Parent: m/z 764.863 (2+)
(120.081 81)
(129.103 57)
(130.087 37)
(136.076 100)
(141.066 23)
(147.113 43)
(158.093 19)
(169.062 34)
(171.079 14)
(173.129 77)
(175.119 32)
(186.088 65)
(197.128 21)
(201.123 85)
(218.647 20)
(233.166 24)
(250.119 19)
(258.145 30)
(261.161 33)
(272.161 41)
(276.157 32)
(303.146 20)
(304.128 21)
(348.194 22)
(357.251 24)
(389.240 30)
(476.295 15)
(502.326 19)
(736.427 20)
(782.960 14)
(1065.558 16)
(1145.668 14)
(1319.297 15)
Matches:
1. ANYDEEASFILEK [0.99]
Mods: none
Theoretical neutral mass: 1527.7093 Da
Intensity explained: 59%
Cleavages seen: 7 of 12
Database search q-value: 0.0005
Source protein: Potassium antiporter (rosB, B4F1P8)
Protein positions: 527-539
Organism: Proteus mirabilis
Neutral mass: 1527.711 Da
Peak identities:
mz,ion
136.076,immonium Y
120.081,immonium F
186.088,b2
129.103,y1-H2O
147.113,y1
130.087,y1-NH3
169.062,b2-NH3
261.161,internal FI
276.157,y2
389.240,y3
258.145,y2-H2O
233.166,internal FI-CO
348.194,internal SFI
736.427,y6
502.326,y4
158.093,a2
1065.558,y9

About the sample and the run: Species in the dataset: Candida albicans and Proteus mirabilis HI4320. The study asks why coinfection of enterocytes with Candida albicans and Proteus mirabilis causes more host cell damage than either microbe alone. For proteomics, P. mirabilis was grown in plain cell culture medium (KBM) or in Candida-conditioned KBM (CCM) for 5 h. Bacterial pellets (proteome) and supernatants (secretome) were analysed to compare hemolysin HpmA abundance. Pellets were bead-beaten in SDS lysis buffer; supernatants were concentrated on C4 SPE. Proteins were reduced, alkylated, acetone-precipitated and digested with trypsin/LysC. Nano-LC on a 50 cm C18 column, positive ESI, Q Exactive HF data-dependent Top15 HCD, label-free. Recorded for this sample: strain: HI4320; medium: KBM cell culture medium; treatment: none (unconditioned medium); time: 5 h. Protein digestion was performed with trypsin. Measured on Q Exactive HF.